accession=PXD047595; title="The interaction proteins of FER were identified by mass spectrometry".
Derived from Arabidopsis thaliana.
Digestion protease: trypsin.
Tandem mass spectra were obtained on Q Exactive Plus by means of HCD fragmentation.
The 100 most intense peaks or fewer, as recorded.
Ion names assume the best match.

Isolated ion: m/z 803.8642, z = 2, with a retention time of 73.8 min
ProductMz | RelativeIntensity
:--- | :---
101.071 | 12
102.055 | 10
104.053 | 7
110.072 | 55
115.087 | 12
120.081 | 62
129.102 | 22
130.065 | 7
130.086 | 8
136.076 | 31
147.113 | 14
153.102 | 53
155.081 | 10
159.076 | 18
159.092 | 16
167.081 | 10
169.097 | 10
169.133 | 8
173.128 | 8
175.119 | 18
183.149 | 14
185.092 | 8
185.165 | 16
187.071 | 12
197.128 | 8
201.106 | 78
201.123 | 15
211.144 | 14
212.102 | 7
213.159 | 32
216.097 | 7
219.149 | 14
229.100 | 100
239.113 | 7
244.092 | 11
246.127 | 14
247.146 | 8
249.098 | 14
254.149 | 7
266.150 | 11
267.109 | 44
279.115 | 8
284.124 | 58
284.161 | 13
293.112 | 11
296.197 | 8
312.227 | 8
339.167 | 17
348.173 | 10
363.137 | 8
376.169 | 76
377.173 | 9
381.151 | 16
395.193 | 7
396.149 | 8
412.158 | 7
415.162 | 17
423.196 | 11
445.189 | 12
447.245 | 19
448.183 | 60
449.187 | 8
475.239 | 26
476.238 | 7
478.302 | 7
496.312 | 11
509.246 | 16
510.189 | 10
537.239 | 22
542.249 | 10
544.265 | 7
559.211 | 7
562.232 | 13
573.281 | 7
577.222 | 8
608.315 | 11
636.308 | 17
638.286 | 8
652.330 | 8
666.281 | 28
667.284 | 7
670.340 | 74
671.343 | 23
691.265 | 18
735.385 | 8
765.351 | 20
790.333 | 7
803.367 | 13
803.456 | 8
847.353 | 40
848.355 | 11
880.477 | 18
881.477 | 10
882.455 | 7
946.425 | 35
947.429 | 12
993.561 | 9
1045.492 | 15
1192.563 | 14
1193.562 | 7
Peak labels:
448.183: y3
577.222: y4
691.265: y5
790.333: y6
847.353: y7
946.425: y8
1045.492: y9
1192.563: y10
187.071: b2
284.124: b3
415.162: b4
562.232: b5
293.112: y2-18
559.211: y4-18
159.076: a2
376.169: internal PMF
381.151: internal NEH
396.149: internal EHE
475.239: internal PMFV
510.189: internal NEHE
102.055: imm(E)
104.053: imm(M)
110.072: imm(H)
120.081: imm(F)
136.076: imm(Y)
377.173: internal PMF iso1
449.187: y3 iso1
848.355: y7 iso1
947.429: y8 iso1
1193.562: y10 iso1
Rank 1: DAPMFVVGVNEHEY - very strong, 99%
PTMs: none; Elemental formula: C72H103N17O23S; Precursor error: +0.3 ppm; Explained intensity: 38%; Residues whose order the peaks leave open: D1-A2, H12-Y14